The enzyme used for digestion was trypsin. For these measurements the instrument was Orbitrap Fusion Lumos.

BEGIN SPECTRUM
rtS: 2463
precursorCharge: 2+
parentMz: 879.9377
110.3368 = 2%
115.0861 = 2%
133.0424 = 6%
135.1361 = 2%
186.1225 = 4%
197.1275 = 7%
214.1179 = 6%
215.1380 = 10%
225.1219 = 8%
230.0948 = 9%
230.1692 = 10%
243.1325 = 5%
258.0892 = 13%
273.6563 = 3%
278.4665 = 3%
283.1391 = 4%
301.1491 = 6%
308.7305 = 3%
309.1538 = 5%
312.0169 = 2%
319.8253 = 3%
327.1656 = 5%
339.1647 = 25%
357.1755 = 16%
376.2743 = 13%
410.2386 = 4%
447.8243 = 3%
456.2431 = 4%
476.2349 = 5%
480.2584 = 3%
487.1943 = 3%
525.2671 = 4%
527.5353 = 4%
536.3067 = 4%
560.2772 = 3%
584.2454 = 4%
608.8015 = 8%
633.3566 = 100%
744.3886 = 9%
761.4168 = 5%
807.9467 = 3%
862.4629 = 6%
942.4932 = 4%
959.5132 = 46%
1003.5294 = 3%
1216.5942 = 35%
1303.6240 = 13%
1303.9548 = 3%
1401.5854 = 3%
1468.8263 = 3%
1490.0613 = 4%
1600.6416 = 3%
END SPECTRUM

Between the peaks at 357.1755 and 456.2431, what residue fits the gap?
A residue mass of 99.0684, that of valine (V), matches the observed gap of 99.0676.

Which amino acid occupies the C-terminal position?
K = lysine.

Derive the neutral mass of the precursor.
1757.861 Da. Working: subtract the proton mass 1.00728 from the m/z, then multiply by 2.

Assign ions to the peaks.
133.0424	immonium C(cam)
186.1225	internal-NV-CO
214.1179	internal-NV
215.1380	a(2)
225.1219	b(2)-H2O
230.0948	internal-PC(cam)-CO
230.1692	cleaved tag
243.1325	b(2)
258.0892	internal-PC(cam)
283.1391	internal-NVS-H2O
301.1491	internal-NVS
309.1538	internal-PTQ-H2O
327.1656	internal-PTQ
339.1647	b(3)-H2O
357.1755	b(3)
376.2743	y(1)
456.2431	b(4)
480.2584	y(6) 2+
487.1943	internal-C(cam)PTQ
525.2671	b(5)-H2O
536.3067	y(2)
560.2772	y(7) 2+
584.2454	internal-PC(cam)PTQ
608.8015	y(8) 2+
633.3566	y(3)
744.3886	y(4)-NH3
761.4168	y(4)
862.4629	y(5)
942.4932	y(6)-NH3
959.5132	y(6)
1216.5942	y(8)
1303.6240	y(9)

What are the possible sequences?
- ELNVSPC(cam)PTQPC(cam)K(tmt) | near certain

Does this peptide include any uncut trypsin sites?
No, none.

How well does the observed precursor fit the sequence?
We calculate m/z 879.9394, so the error is -2.0 ppm.

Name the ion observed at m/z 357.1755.
m/z: 357.1755 | Ion: b(3) | Description: the first 3 residues (ELN), charge 1+

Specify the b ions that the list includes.
b2, b3 and b4.